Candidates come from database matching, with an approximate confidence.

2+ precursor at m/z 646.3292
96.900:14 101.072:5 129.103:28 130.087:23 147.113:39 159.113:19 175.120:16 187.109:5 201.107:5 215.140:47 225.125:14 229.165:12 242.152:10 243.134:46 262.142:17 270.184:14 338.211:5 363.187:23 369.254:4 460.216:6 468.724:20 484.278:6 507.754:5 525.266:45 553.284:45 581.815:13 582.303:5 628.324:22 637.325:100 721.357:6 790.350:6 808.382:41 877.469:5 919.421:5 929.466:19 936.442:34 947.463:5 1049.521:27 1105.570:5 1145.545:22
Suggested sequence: ELLQSSRDTDK
Assignment confidence: 99%
Modified residues: none
Cleavages seen: 8 of 10
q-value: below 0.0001
Taxon: Mus musculus
Residues whose order the peaks leave open: S6-D8
Fragment assignments: imm(Q) (101.072), y1-H2O (129.103), y1-NH3 (130.087), y1 (147.113), a2 (215.140), b2-H2O (225.125), internal LQ (242.152), b2 (243.134), y2 (262.142), b3-H2O (338.211), y3 (363.187), y8-NH3 2+ (460.216), y8 2+ (468.724), b4 (484.278), y9 2+ (525.266), y10 2+ (581.815), parent-H2O 2+ (637.325), y6 (721.357), y7 (808.382), y8-NH3 (919.421), b8 (929.466), y8 (936.442), y9 (1049.521), b10 (1145.545)

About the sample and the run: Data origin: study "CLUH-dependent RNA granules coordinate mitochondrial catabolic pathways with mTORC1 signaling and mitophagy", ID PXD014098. The sample under study is from Mus musculus. Sample conditions: material: primary hepatocytes; genotype: liver-specific Cluh knockout. Protease for the digest: trypsin. Spectra were recorded on Q Exactive using HCD fragmentation.